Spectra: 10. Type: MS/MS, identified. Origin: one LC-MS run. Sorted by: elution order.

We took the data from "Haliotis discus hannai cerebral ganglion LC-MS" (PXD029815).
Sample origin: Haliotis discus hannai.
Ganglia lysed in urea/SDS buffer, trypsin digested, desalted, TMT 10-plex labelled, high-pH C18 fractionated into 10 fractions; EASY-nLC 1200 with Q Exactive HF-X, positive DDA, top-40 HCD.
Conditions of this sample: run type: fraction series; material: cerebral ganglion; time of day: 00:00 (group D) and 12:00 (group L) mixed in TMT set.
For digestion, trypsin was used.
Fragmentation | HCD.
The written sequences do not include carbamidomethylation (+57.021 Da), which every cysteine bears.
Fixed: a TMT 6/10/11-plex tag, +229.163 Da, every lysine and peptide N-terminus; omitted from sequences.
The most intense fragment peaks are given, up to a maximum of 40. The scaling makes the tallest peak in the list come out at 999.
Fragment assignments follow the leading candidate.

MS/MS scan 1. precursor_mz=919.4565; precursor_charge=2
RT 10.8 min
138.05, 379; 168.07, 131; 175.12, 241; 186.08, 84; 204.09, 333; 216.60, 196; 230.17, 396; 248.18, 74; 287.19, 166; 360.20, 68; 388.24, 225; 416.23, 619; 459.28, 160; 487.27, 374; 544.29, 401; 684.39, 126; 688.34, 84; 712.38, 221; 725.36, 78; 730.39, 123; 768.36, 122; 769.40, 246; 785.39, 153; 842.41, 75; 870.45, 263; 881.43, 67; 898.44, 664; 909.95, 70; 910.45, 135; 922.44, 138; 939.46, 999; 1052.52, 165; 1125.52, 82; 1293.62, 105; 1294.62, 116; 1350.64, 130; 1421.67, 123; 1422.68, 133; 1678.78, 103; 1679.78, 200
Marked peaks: {"y1": 175.12, "y3": 360.20, "y7": 688.34, "y8": 785.39, "y9": 842.41, "y10": 939.46, "y12": 1125.52, "y14": 1293.62, "y15": 1350.64, "y16": 1421.67, "b1": 287.19, "b2": 416.23, "b3": 487.27, "b4": 544.29, "b6": 712.38, "b7": 769.40, "b8": 898.44, "b10": 1052.52, "y8-NH3": 768.36, "y10-NH3": 922.44, "a2": 388.24, "a3": 459.28, "a6": 684.39, "a8": 870.45, "p-H2O++": 909.95, "tag ion": 230.17, "p-H2O++ isotope": 910.45, "y14 isotope": 1294.62, "y16 isotope": 1422.68}
Possible sequences:
#1 GEAGPAGEPGPPGSSGQR as its M+1 isotope (confidence 0.99)
Monoisotopic mass: 1835.8965 Da | Protein match: Type I collagen (A0A3G1ZIU1) | Measured neutral mass: 1836.898 Da (M+1 peak) | Residues whose order the peaks leave open: P5-A6, P12-S15, G16-Q17

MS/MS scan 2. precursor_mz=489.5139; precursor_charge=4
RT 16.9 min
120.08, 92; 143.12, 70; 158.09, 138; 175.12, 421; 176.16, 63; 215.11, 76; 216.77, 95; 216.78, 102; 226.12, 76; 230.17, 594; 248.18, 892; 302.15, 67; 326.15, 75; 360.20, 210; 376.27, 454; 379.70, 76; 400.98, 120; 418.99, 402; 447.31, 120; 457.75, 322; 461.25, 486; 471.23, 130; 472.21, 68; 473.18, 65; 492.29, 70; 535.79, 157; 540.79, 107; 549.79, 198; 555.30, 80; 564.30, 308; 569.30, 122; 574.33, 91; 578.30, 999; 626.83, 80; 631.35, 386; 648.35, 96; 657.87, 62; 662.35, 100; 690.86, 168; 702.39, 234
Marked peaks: {"y1": 175.12, "y3": 360.20, "y4": 461.25, "y5": 574.33, "y6": 631.35, "y7": 702.39, "b5++": 379.70, "b7++": 457.75, "b9++": 549.79, "b10++": 578.30, "b11++": 626.83, "b12++": 662.35, "b13++": 690.86, "y1-NH3": 158.09, "b9-H2O++": 540.79, "b10-H2O++": 569.30, "int(GPA)": 226.12, "int(ERGE)": 472.21, "tag ion": 230.17}
Possible sequences:
#1 GERGEVGPSGPAGLTGQR as its M+1 isotope (confidence 0.99)
Monoisotopic mass: 1953.0231 Da | Protein match: Type I collagen (A0A3G1ZIU1) | Measured neutral mass: 1954.026 Da (M+1 peak) | Residues whose order the peaks leave open: G1-E5, V6-G7, P8-S9, G16-Q17

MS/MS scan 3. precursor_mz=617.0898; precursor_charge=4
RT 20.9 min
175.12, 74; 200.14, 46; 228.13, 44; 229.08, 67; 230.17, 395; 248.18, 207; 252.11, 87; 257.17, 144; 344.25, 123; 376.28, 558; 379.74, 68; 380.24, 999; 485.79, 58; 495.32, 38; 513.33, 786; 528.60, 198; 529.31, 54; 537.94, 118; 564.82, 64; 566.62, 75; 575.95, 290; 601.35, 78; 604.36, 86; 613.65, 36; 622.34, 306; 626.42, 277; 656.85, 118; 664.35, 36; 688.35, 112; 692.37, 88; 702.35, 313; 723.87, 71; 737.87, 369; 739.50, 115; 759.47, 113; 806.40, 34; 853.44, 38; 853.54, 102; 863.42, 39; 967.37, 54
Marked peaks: {"y1": 376.28, "y2": 513.33, "y2++": 257.17, "y3": 626.42, "y4": 739.50, "y5": 853.54, "y13++": 853.44, "b3": 759.47, "b3++": 380.24, "b5++": 485.79, "b6++": 529.31, "b7++": 564.82, "b8++": 622.34, "b9++": 702.35, "b10++": 737.87, "b11++": 806.40, "b11+++": 537.94, "b12++": 863.42, "b12+++": 575.95, "b13+++": 613.65, "y2-H2O": 495.32, "int(NL-CO)": 200.14, "int(NL)": 228.13, "int(HN)": 252.11, "tag ion": 230.17}
Possible sequences:
#1 GKDPNSADCAHNLIHK as its M+1 isotope (confidence 0.99)
Monoisotopic mass: 2463.3261 Da | Protein match: Hemocyanin type 2 (A0A7R6MNQ8) | Measured neutral mass: 2464.330 Da (M+1 peak) | Residues whose order the peaks leave open: G1-D3, P4-N5

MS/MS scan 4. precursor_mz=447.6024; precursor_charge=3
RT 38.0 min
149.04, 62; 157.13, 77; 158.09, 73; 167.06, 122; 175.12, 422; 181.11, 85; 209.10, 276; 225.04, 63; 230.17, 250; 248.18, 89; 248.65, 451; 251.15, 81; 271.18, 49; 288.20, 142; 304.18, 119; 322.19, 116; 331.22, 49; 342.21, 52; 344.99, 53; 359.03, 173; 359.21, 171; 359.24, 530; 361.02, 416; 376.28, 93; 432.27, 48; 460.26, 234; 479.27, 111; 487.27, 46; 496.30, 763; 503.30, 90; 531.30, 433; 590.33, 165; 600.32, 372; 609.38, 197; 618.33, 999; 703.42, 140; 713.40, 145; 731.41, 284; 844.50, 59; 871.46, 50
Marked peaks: {"y1": 175.12, "y2": 288.20, "y3": 359.24, "y4": 496.30, "y4++": 248.65, "y5": 609.38, "b1": 359.21, "b2": 460.26, "b3": 531.30, "b4": 618.33, "b5": 731.41, "b6": 844.50, "y1-NH3": 158.09, "y2-NH3": 271.18, "y3-NH3": 342.21, "y4-NH3": 479.27, "b4-H2O": 600.32, "b5-H2O": 713.40, "a1": 331.22, "a2": 432.27, "a3": 503.30, "a4": 590.33, "a5": 703.42, "int(HA-CO)": 181.11, "int(HA)": 209.10, "int(IH)": 251.15, "int(IHA)": 322.19, "tag ion": 230.17}
Possible sequences:
#1 ETASLIHALR as its M+1 isotope (confidence 0.99)
Monoisotopic mass: 1338.7822 Da | Protein match: Hemocyanin type 2 (A0A7R6MNQ8) | Measured neutral mass: 1339.785 Da (M+1 peak) | Residues whose order the peaks leave open: none

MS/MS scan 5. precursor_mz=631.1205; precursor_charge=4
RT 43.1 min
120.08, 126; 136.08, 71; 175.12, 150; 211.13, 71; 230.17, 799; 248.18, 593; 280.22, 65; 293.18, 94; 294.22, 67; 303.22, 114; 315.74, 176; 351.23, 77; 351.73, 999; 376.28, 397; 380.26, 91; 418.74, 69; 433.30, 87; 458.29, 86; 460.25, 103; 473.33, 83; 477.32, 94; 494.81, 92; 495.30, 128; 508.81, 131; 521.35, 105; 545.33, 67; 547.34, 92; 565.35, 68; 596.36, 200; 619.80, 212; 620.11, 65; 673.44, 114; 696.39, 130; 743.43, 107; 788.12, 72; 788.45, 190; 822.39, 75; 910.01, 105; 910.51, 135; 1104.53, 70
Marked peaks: {"y1": 376.28, "y4++": 380.26, "y6++": 495.30, "y10++": 696.39, "y14++": 910.01, "b1++": 294.22, "b2++": 351.73, "b4++": 458.29, "b5++": 508.81, "b6++": 565.35, "tag ion": 230.17, "y14++ isotope": 910.51}
Possible sequences:
#1 KDVNTLTTAETENLRK as its M+1 isotope (confidence 0.99)
Monoisotopic mass: 2519.4528 Da | Measured neutral mass: 2520.453 Da (M+1 peak) | Residues whose order the peaks leave open: V3-N4, T7-E10, T11-E12, N13-R15

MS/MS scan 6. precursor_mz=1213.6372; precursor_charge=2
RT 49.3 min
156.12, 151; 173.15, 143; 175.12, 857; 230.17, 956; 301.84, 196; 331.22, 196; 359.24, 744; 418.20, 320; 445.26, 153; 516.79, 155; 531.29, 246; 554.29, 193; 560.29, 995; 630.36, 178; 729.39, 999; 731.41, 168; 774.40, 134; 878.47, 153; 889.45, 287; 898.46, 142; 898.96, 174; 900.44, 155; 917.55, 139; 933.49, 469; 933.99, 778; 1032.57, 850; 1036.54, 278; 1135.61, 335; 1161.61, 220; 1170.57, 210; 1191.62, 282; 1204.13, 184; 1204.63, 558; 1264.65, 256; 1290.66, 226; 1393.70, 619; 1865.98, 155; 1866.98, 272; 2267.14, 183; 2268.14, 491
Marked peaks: {"y1": 175.12, "y4": 418.20, "y5": 531.29, "y6": 630.36, "y7": 731.41, "y8": 878.47, "y10": 1036.54, "y11": 1135.61, "y12": 1264.65, "y13": 1393.70, "y15": 1865.98, "y15++": 933.49, "b1": 331.22, "b2": 445.26, "b3": 560.29, "b4": 917.55, "b5": 1032.57, "b6": 1161.61, "b7": 1290.66, "b10++": 774.40, "b12++": 898.46, "b12-H2O++": 889.45, "p-H2O++": 1204.13, "p-NH3++": 1204.63, "tag ion": 230.17, "b12++ isotope": 898.96, "y15++ isotope": 933.99, "y15 isotope": 1866.98}
Possible sequences:
#1 TNDKDEEVGTFTVLGGER as its M+1 isotope (confidence 0.99)
Monoisotopic mass: 2424.2538 Da | Protein match: Hemocyanin type 2 (A0A7R6MNQ8) | Measured neutral mass: 2425.260 Da (M+1 peak) | Residues whose order the peaks leave open: G9-T10, G15-E17

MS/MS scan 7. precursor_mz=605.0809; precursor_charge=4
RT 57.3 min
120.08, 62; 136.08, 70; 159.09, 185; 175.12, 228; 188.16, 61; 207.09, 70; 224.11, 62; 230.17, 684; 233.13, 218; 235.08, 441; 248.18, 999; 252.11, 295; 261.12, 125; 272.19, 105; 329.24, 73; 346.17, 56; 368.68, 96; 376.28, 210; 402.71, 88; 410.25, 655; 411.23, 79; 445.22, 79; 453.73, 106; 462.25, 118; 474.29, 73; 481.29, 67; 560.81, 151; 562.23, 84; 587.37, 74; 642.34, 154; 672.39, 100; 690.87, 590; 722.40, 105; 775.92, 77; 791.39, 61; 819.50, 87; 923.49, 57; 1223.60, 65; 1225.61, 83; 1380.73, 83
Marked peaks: {"y1": 175.12, "y4": 819.50, "y4++": 410.25, "y6++": 560.81, "y7++": 642.34, "y8": 1380.73, "y8++": 690.87, "y10++": 775.92, "b7": 923.49, "b7++": 462.25, "b5-NH3++": 368.68, "b7-NH3++": 453.73, "int(PYWD)": 562.23, "imm. Y": 136.08, "imm. W": 159.09, "tag ion": 230.17}
Possible sequences:
#1 NHGSQIGIPYWDWTKR as its M+1 isotope (confidence 0.90)
Monoisotopic mass: 2415.2853 Da | Protein match: Hemocyanin type 1 (A0A7R6RYX0) | Measured neutral mass: 2416.294 Da (M+1 peak) | Residues whose order the peaks leave open: N1-I6, W11-D12, W13-K15

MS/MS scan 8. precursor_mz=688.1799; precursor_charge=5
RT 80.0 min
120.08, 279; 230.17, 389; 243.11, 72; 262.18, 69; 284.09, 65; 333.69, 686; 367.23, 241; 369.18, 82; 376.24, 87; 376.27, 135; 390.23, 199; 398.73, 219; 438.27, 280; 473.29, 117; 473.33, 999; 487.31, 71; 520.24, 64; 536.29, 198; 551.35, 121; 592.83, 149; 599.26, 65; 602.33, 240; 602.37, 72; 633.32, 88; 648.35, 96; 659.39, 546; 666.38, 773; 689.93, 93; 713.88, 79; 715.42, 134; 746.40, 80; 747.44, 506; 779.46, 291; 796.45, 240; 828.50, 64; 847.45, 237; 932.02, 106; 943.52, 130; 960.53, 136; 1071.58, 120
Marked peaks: {"y1": 376.27, "y2": 473.33, "y3": 602.37, "y4": 659.39, "y5": 796.45, "y5++": 398.73, "y6": 943.52, "y8": 1071.58, "y8++": 536.29, "y9++": 592.83, "y11++": 713.88, "b1": 367.23, "b2": 438.27, "b3": 551.35, "b4": 666.38, "b4++": 333.69, "b5": 779.46, "b5++": 390.23, "b8++": 689.93, "b9++": 747.44, "b14++": 932.02, "y10-NH3++": 648.35, "int(NQ)": 243.11, "int(KD)": 473.29, "int(EK)": 487.31, "int(EKD)": 602.33, "int(LEKD)": 715.42, "imm. F": 120.08, "tag ion": 230.17}
Possible sequences:
#1 HALDLLEKDPSAGGFNQLGAFHGEPK as its M+1 isotope (confidence 0.99)
Monoisotopic mass: 3434.8555 Da | Protein match: Hemocyanin type 1 (A0A7R6RYX0) | Measured neutral mass: 3435.863 Da (M+1 peak) | Residues whose order the peaks leave open: L6-K8, P10-G14, N16-Q17, G19-A20

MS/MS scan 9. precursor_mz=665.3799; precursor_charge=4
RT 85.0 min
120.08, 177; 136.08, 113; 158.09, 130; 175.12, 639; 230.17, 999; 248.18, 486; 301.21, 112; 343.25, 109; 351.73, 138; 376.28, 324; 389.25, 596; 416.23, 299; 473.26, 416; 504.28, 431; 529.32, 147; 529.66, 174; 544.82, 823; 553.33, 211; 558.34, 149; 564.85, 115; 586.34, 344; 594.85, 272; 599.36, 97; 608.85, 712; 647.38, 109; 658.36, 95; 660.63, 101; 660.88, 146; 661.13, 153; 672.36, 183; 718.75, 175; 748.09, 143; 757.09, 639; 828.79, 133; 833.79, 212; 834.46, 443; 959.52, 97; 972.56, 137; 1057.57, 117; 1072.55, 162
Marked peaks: {"y1": 175.12, "y3": 389.25, "y4": 504.28, "y8": 959.52, "y11+++": 529.32, "y15++": 972.56, "y18+++": 748.09, "b1": 301.21, "b2": 416.23, "b3": 473.26, "b4": 586.34, "b9": 1072.55, "b14+++": 647.38, "b16+++": 718.75, "b17+++": 757.09, "y1-NH3": 158.09, "a4": 558.34, "p-H2O++++": 660.63, "p-NH3++++": 660.88, "tag ion": 230.17, "y11+++ isotope": 529.66, "p-NH3++++ isotope": 661.13}
Possible sequences:
#1 ADGLQGSVDRLKLQVDDLTR as its M+1 isotope (confidence 0.99)
Monoisotopic mass: 2656.4914 Da | Protein match: Paramyosin (A0A286QYA2) | Measured neutral mass: 2657.490 Da (M+1 peak) | Residues whose order the peaks leave open: G6-D9, R10-K12, L13-Q14, V15-D16, L18-T19

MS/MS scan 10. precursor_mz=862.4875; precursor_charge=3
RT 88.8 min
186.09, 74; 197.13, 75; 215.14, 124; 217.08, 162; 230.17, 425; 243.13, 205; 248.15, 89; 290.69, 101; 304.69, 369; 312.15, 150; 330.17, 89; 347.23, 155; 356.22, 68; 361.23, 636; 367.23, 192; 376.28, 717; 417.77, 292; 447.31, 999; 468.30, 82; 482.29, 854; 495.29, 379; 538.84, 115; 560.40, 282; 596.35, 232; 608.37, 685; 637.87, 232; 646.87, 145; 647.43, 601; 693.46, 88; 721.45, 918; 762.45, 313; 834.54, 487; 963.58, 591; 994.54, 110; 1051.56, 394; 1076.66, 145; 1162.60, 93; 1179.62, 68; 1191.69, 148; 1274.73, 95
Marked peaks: {"y1": 376.28, "y2": 447.31, "y3": 560.40, "y4": 647.43, "y5": 762.45, "y7": 994.54, "y8": 1051.56, "y9": 1179.62, "b1": 367.23, "b2": 495.29, "b2++": 248.15, "b3": 608.37, "b3++": 304.69, "b4": 721.45, "b4++": 361.23, "b5": 834.54, "b5++": 417.77, "b6": 963.58, "b6++": 482.29, "b7": 1076.66, "b7++": 538.84, "b8": 1191.69, "b8++": 596.35, "b9++": 646.87, "y9-NH3": 1162.60, "b9-H2O": 1274.73, "b9-H2O++": 637.87, "a4": 693.46, "int(QG)": 186.09, "int(TL-H2O)": 197.13, "int(TL)": 215.14, "int(DT)": 217.08, "int(IE)": 243.13, "int(IDT-H2O)": 312.15, "int(IDT)": 330.17, "int(IIE)": 356.22, "tag ion": 230.17}
Possible sequences:
#1 HQLIIEIDTLQGMTDSLAK as its M+1 isotope (confidence 0.99)
Monoisotopic mass: 2583.4348 Da | Protein match: Paramyosin (A0A286QYA2) | Measured neutral mass: 2584.441 Da (M+1 peak) | Residues whose order the peaks leave open: M13-T14